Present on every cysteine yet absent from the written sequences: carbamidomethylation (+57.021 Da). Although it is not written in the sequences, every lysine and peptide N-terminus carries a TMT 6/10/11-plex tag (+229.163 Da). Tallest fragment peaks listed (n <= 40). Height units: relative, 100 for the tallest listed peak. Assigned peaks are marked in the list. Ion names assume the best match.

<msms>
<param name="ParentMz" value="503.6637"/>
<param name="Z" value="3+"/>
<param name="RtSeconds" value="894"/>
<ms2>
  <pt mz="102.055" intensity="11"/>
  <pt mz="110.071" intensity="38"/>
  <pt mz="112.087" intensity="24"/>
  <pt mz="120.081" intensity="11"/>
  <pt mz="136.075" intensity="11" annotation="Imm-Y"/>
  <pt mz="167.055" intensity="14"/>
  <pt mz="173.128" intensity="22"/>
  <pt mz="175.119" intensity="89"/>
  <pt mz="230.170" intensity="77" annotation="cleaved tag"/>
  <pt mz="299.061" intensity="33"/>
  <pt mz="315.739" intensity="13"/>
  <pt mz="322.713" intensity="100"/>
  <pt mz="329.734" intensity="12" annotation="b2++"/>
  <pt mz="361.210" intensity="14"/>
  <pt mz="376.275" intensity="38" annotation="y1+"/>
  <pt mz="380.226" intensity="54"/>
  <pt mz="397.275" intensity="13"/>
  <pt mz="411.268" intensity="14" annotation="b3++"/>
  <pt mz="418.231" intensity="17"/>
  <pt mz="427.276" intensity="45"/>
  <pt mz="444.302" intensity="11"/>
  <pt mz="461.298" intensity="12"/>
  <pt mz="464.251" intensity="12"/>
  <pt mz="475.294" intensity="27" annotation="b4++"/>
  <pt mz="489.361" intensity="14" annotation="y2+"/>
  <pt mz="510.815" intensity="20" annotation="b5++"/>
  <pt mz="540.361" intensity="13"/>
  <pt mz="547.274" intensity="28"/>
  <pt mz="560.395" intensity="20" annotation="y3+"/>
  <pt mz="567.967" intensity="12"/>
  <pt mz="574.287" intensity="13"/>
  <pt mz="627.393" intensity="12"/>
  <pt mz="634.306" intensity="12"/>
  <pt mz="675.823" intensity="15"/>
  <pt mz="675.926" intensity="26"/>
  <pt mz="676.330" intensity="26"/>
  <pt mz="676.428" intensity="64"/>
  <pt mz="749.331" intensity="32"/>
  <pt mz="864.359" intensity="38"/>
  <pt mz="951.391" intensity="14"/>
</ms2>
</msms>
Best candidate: KAYQAIK, 80% or KYAQAIK, 10%
Measured neutral mass: 1507.969 Da

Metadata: organism=Gallus gallus. Digestion: trypsin. Data were collected with HCD fragmentation on Q Exactive Plus.